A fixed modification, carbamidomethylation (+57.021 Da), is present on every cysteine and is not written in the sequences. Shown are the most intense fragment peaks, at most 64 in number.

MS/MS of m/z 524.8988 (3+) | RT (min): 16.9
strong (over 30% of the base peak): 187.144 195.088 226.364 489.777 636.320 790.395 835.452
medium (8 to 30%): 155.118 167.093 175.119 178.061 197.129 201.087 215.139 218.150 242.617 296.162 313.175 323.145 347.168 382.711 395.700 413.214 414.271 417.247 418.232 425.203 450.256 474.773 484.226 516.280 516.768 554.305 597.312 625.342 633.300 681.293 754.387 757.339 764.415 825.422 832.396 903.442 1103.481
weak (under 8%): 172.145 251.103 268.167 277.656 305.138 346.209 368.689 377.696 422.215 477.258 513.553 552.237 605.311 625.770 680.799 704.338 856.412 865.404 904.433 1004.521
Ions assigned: 175.119 y1, 347.168 y3, 484.226 y4, 242.617 y4^2, 597.312 y5, 757.339 y6, 856.412 y7, 1103.481 y9, 552.237 y9^2, 625.770 y10^2, 195.088 b2, 323.145 b3, 680.799 y11-18^2, 681.293 y11-17^2, 305.138 b3-18, 167.093 a2
Candidate peptides:
1. GHQFSCVCLHGDR - 99%
Calculated mass: 1571.6722 Da | Precursor error: +1.5 ppm | Bond coverage: 9 of 12 | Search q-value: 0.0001 | Source protein: ATP-dependent RNA helicase DDX1 (DDX1, Q92499) | Location: 537-549 | Observed mass: 1571.675 Da | Order not fixed by the main ion series: G1-H2, S5-C6, G11-D12

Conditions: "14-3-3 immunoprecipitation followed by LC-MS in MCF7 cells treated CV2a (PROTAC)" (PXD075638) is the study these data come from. The sample derives from Homo sapiens. The sample: strain: MCF7; material: cells; extract: pan-14-3-3 immunoprecipitation. The proteins were cleaved with trypsin. Acquisition: HCD on Orbitrap Exploris 480.